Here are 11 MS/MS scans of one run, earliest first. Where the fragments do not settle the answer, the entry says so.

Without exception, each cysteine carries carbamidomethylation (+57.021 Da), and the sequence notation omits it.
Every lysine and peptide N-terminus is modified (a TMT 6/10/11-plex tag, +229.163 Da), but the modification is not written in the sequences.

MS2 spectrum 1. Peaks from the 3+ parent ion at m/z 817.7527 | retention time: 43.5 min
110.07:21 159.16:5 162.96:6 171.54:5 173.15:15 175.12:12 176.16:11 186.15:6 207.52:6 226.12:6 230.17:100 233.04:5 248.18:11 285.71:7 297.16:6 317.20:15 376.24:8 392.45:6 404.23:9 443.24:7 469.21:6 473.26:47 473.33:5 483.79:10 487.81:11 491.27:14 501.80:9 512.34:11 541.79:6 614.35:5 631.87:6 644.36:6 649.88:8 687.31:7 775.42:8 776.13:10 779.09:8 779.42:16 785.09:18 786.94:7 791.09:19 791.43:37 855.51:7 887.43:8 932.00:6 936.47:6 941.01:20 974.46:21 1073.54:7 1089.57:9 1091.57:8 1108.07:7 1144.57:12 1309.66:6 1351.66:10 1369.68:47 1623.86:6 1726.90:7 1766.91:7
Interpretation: SSS(+79.97)PGKPQAVSSLNSSHSR, probability 98%
Fragment ions: 110.07 [Imm-H], 175.12 [y1], 230.17 [tag ion], 297.16 [PQA internal], 317.20 [b1], 376.24 [a2], 404.23 [b2], 469.21 [y4-NH3], 473.26 [b3-H3PO4], 512.34 [PGK internal], 541.79 [b6 2+], 687.31 [y6], 785.09 [parent-H3PO4 3+], 887.43 [y8], 932.00 [y16-H2O 2+], 941.01 [y16 2+], 974.46 [y9], 1073.54 [y10], 1144.57 [y11], 1351.66 [y13-H2O], 1369.68 [y13]

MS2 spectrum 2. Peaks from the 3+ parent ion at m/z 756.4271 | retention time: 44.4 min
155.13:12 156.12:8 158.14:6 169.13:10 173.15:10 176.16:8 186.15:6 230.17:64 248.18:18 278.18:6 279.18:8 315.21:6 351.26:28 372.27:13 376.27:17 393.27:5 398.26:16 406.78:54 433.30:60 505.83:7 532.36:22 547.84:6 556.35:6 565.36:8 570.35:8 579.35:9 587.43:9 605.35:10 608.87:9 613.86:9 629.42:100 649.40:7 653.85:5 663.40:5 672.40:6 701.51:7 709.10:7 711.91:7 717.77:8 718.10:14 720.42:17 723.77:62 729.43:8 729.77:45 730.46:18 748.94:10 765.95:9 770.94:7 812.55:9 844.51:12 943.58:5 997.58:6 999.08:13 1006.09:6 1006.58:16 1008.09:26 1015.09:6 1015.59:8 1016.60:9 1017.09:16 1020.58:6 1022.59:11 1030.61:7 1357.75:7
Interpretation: KRS(+79.97)PTESVNTPVGK, probability 99%
Fragment ions: 230.17 [tag ion], 315.21 [y4 2+], 372.27 [b2 2+], 376.27 [y1], 406.78 [b3-H3PO4 2+], 433.30 [y2], 505.83 [b5-H3PO4 2+], 532.36 [y3], 570.35 [b6-H3PO4 2+], 587.43 [b1], 613.86 [b7-H3PO4 2+], 629.42 [y4], 653.85 [b7-H2O 2+], 663.40 [b8-H3PO4 2+], 720.42 [b9-H3PO4 2+], 723.77 [parent-H3PO4 3+], 730.46 [y5], 770.94 [b10-H3PO4 2+], 812.55 [b3-H3PO4], 844.51 [y6], 943.58 [y7], 1030.61 [y8], 1357.75 [y11]

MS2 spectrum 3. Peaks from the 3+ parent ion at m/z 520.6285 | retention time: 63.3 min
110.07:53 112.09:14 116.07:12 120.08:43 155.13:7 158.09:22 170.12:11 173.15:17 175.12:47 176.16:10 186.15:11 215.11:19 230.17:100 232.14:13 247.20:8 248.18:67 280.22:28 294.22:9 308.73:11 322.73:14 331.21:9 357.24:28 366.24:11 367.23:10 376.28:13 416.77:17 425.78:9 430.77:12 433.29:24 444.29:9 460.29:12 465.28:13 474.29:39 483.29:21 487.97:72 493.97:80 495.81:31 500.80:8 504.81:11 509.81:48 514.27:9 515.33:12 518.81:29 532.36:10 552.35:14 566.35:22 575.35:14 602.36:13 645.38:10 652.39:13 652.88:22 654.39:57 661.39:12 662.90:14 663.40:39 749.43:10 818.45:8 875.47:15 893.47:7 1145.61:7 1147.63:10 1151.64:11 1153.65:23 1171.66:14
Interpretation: KGS(+79.97)FSALVGR, probability 99%
Fragment ions: 112.09 [Imm-R-NH3], 120.08 [Imm-F], 158.09 [y1-NH3], 175.12 [y1], 215.11 [y2-NH3], 230.17 [tag ion], 232.14 [y2], 294.22 [b1 2+], 322.73 [b2 2+], 331.21 [y3], 357.24 [b3-H3PO4 2+], 430.77 [b4-H3PO4 2+], 444.29 [y4], 474.29 [b5-H3PO4 2+], 487.97 [parent-H3PO4 3+], 509.81 [b6-H3PO4 2+], 514.27 [b5-H2O 2+], 515.33 [y5], 566.35 [b7-H3PO4 2+], 602.36 [y6], 749.43 [y7], 818.45 [y8-H3PO4], 875.47 [y9-H3PO4]

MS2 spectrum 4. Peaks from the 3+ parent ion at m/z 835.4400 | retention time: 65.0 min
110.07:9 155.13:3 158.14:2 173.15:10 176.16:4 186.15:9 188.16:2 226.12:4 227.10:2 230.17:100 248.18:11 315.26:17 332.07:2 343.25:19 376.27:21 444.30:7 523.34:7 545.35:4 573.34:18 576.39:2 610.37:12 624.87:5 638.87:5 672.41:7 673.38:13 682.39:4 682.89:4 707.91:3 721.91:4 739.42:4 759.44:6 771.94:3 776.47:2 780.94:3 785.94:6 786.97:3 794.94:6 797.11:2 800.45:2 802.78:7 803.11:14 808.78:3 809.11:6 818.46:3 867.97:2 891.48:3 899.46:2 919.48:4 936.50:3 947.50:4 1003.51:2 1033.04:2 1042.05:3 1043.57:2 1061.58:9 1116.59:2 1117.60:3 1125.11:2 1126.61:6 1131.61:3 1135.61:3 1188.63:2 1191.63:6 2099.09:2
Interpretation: ITEVSCKS(+79.97)PQPESFK, probability 99%
Fragment ions: 226.12 [PQ internal], 227.10 [PE internal], 230.17 [tag ion], 315.26 [a1], 343.25 [b1], 376.27 [y1], 444.30 [b2], 523.34 [y2], 545.35 [a3], 573.34 [b3], 610.37 [y3], 638.87 [b7 2+], 672.41 [b4], 673.38 [b8-H3PO4 2+], 721.91 [b9-H3PO4 2+], 739.42 [y4], 759.44 [b5], 785.94 [b10-H3PO4 2+], 802.78 [parent-H3PO4 3+], 803.11 [parent-H3PO4 3+ isotope], 818.46 [y5-H2O], 867.97 [y11-H3PO4 2+], 891.48 [a6], 919.48 [b6], 947.50 [y6-NH3], 1043.57 [y7-H2O], 1061.58 [y7]

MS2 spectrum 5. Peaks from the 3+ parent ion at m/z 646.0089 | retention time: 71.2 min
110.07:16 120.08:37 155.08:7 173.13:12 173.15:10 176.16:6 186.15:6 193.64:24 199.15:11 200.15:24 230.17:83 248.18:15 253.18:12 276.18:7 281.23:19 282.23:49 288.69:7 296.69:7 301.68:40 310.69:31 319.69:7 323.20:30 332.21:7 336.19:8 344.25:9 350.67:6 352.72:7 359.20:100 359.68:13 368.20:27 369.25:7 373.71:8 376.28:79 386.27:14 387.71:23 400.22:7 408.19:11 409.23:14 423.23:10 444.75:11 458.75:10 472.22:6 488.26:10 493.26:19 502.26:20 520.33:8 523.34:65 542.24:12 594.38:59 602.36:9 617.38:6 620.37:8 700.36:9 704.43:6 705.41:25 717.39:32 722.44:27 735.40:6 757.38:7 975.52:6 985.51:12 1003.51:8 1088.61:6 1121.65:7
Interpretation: RFS(+79.97)DGAASIQAFK, probability 99%
Fragment ions: 120.08 [Imm-F], 193.64 [b1 2+], 230.17 [tag ion], 301.68 [b3-H3PO4 2+], 350.67 [b3 2+], 359.20 [b4-H3PO4 2+], 376.28 [y1], 386.27 [b1], 387.71 [b5-H3PO4 2+], 408.19 [b4 2+], 423.23 [b6-H3PO4 2+], 458.75 [b7-H3PO4 2+], 472.22 [b6 2+], 502.26 [b8-H3PO4 2+], 523.34 [y2], 542.24 [b8-H2O 2+], 594.38 [y3], 602.36 [b3-H3PO4], 704.43 [y4-H2O], 705.41 [y4-NH3], 717.39 [b4-H3PO4], 722.44 [y4], 1003.51 [b8-H3PO4], 1121.65 [y9]

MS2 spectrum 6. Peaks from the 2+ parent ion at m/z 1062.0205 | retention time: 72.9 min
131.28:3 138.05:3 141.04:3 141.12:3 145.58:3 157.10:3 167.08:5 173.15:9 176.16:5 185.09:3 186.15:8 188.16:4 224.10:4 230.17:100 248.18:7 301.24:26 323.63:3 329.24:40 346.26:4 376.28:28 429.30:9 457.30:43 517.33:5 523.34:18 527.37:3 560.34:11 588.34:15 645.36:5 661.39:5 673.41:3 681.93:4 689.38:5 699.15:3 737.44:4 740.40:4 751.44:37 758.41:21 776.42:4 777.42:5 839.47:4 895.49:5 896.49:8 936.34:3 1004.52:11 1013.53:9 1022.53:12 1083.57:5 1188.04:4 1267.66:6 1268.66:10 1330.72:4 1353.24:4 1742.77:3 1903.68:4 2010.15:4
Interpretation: VQMTS(+79.97)PSSTGSPMFK, probability 85% / VQMTSPS(+79.97)STGSPMFK, probability 15%
Fragment ions (first sequence): 157.10 [PS-CO internal], 167.08 [PS-H2O internal], 185.09 [PS internal], 230.17 [tag ion], 301.24 [a1], 329.24 [b1], 376.28 [y1], 429.30 [a2], 457.30 [b2], 523.34 [y2], 560.34 [a3], 588.34 [b3], 661.39 [a4], 689.38 [b4], 751.44 [y4], 758.41 [b5-H3PO4], 895.49 [y6], 1083.57 [y8], 1267.66 [y10]

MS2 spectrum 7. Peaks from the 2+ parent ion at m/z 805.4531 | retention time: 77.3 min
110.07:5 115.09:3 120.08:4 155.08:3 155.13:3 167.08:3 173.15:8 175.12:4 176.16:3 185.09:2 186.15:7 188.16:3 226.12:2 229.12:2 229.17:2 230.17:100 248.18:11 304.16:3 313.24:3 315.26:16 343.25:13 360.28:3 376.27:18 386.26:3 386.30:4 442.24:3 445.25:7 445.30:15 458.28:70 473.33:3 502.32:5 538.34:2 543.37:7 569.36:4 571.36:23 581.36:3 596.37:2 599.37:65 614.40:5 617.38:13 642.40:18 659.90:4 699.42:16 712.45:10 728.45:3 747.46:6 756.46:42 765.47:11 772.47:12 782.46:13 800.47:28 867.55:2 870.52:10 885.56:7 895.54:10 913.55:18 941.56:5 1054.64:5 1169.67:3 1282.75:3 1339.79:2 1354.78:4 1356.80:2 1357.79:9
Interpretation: LDLAGTLPGS(+79.97)K, probability 99%
Fragment ions: 155.08 [PG internal], 229.12 [DL internal], 230.17 [tag ion], 315.26 [a1], 343.25 [b1], 376.27 [y1], 445.30 [y2-H3PO4], 458.28 [b2], 502.32 [y3-H3PO4], 543.37 [a3], 571.36 [b3], 599.37 [y4-H3PO4], 614.40 [a4], 642.40 [b4], 699.42 [b5], 712.45 [y5-H3PO4], 756.46 [parent-H3PO4 2+], 772.47 [a6], 782.46 [b6-H2O], 800.47 [b6], 870.52 [y7-H3PO4], 885.56 [a7], 895.54 [b7-H2O], 913.55 [b7], 941.56 [y8-H3PO4], 1054.64 [y9-H3PO4], 1169.67 [y10-H3PO4]

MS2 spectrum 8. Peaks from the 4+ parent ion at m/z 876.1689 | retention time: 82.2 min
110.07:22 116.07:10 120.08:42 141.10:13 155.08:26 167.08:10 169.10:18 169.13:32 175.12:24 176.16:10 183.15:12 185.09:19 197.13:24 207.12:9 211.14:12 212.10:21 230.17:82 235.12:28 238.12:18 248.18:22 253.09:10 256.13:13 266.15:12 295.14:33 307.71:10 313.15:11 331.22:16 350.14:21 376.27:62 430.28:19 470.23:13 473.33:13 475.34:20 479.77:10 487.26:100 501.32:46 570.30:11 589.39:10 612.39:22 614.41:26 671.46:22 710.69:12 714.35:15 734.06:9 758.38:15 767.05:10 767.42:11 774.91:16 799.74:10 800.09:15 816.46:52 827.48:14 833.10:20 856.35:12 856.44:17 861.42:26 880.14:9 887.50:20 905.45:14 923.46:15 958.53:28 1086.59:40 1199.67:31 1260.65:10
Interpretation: TVAISDAAQLPHDYCTTPGGTLFSTT(+79.97)PGGTR, probability 90%
Fragment ions: 110.07 [Imm-H], 120.08 [Imm-F], 155.08 [PG internal], 175.12 [y1], 183.15 [LP-CO internal], 207.12 [PH-CO internal], 211.14 [LP internal], 212.10 [PGG internal], 230.17 [tag ion], 235.12 [PH internal], 238.12 [TPG-H2O internal], 253.09 [HD internal], 256.13 [TPG internal], 313.15 [TPGG internal], 331.22 [b1], 350.14 [PHD internal], 430.28 [b2], 470.23 [y5-NH3], 473.33 [a3], 487.26 [y5], 501.32 [b3], 570.30 [y6-H3PO4], 614.41 [b4], 758.38 [y8-H3PO4], 774.91 [b13 2+], 816.46 [b6], 856.35 [y8], 856.44 [b14 2+], 887.50 [b7], 905.45 [y9-H3PO4], 958.53 [b8], 1086.59 [b9], 1199.67 [b10]

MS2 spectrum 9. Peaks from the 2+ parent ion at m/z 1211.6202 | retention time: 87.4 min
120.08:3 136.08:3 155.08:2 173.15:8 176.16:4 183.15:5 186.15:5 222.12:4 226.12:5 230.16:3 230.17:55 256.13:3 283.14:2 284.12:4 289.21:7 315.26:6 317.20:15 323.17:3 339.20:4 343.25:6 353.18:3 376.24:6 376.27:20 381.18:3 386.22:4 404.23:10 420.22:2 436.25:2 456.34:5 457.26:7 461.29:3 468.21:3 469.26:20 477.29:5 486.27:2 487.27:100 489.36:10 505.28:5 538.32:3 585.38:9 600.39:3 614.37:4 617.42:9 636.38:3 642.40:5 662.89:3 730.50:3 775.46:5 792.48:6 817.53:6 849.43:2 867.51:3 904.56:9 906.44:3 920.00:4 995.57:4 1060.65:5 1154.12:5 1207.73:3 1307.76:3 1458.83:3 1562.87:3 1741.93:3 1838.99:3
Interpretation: SSTPPGES(+79.97)YFGVSSLQLK, probability 60% / SSTPPGESY(+79.97)FGVSSLQLK, probability 35%
Fragment ions (first sequence): 120.08 [Imm-F], 136.08 [Imm-Y], 155.08 [PG internal], 230.17 [tag ion], 284.12 [PGE internal], 289.21 [a1], 317.20 [b1], 353.18 [TPPG internal], 376.24 [a2], 376.27 [y1], 381.18 [PPGE internal], 386.22 [b2-H2O], 404.23 [b2], 477.29 [a3], 487.27 [b3-H2O], 489.36 [y2], 505.28 [b3], 600.39 [y3-NH3], 617.42 [y3], 730.50 [y4], 817.53 [y5], 904.56 [y6], 1060.65 [y8], 1207.73 [y9]

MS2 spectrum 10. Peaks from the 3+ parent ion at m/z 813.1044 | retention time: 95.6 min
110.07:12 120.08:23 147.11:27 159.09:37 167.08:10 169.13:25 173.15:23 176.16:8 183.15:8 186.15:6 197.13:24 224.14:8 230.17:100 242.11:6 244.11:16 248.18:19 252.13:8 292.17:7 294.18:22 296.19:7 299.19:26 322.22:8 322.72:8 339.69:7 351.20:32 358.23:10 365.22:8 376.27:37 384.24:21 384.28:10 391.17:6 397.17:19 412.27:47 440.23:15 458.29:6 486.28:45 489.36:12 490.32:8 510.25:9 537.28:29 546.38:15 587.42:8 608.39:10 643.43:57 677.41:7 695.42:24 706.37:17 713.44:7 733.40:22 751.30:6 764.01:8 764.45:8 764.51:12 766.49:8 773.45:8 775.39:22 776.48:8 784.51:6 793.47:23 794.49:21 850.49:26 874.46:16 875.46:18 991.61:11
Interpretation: QQPPLGPSS(+79.97)S(+79.97)LLSLPGLK, probability 20% / QQPPLGPSS(+79.97)SLLS(+79.97)LPGLK, probability 15% / QQPPLGPS(+79.97)S(+79.97)SLLSLPGLK, probability 15% / QQPPLGPS(+79.97)SS(+79.97)LLSLPGLK, probability 15%
Fragment ions (first sequence): 230.17 [tag ion], 242.11 [GPS internal], 322.22 [y4 2+], 358.23 [b1], 365.22 [PPLG internal], 376.27 [y1], 458.29 [a2], 486.28 [b2], 489.36 [y2], 546.38 [y3], 643.43 [y4], 793.47 [b5], 850.49 [b6]

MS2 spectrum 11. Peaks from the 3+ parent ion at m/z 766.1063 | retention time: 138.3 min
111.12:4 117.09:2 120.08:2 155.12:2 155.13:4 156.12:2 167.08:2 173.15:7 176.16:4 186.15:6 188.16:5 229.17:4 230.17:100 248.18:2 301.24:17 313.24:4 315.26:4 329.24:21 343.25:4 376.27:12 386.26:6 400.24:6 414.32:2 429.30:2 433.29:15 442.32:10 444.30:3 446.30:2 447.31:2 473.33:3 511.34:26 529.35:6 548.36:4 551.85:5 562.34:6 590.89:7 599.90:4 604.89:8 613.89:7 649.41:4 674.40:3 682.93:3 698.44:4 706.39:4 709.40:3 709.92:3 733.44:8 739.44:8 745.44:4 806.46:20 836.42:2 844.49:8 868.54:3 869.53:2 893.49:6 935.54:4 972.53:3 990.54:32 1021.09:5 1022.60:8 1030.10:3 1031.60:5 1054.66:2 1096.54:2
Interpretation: VLS(+79.97)PTAAKPSPFEGK, probability 80% / VLSPT(+79.97)AAKPSPFEGK, probability 10%
Fragment ions (first sequence): 120.08 [Imm-F], 230.17 [tag ion], 301.24 [a1], 329.24 [b1], 376.27 [y1], 414.32 [a2], 429.30 [AK internal], 433.29 [y2], 442.32 [b2], 511.34 [b3-H3PO4], 562.34 [y3], 604.89 [b8-H3PO4 2+], 674.40 [y8 2+], 698.44 [PTAAK internal], 709.40 [y4], 709.92 [y9 2+], 733.44 [parent-H3PO4 3+], 745.44 [y10 2+], 806.46 [y5], 844.49 [y12 2+], 893.49 [y6], 935.54 [y14-H3PO4 2+], 972.53 [y7-H2O], 990.54 [y7]

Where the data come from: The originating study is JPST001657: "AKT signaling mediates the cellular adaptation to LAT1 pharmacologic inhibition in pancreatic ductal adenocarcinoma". Sample organism: Homo sapiens. The proteins underwent trypsin digestion. Analysis was carried out on Q Exactive.